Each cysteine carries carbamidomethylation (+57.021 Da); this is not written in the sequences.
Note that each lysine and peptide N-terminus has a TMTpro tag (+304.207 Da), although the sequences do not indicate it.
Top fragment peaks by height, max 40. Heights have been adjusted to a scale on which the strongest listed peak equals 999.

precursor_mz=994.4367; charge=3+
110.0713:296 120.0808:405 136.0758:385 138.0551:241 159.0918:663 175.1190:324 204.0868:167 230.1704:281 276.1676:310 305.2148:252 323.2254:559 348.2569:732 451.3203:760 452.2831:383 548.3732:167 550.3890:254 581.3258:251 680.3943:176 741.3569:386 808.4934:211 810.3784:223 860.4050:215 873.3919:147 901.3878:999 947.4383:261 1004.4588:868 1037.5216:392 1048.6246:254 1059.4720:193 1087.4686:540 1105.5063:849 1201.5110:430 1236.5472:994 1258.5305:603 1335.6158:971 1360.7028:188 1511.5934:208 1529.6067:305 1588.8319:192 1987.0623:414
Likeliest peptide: FECCWNGSDSVVMTGSYNNFFR - 99%
PTMs: only the fixed ones; Elemental formula: C124[13C]7H186N32[15N]2O40S3; Error: -0.7 ppm; Share of listed intensity explained: 63%; Bond coverage: 14 of 21; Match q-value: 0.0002; Neutral mass: 2980.288 Da; Order not shown by the fragments: S8-V11, Y17-F21
Annotation:
ion	m/z
immonium F	120.0808
immonium Y	136.0758
immonium W	159.0918
y1	175.1190
cleaved tag	305.2148
b1	452.2831
b2	581.3258
b3	741.3569
y6	860.4050
a4	873.3919
b4	901.3878
y7	947.4383
y8	1004.4588
a5	1059.4720
b5	1087.4686
y9	1105.5063
b6	1201.5110
y10	1236.5472
b7	1258.5305
y11	1335.6158
b10-H2O	1529.6067

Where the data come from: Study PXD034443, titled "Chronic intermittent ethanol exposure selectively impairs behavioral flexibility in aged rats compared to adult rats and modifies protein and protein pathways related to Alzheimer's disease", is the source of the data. organism=Rattus norvegicus. Recorded for this sample: material: hippocampus; time: young adult (8 weeks old at start); tmt mix: ethanol gavage and water gavage rats; fraction: 5. Proteins were cut into peptides with trypsin. Spectrometer: Q Exactive HF.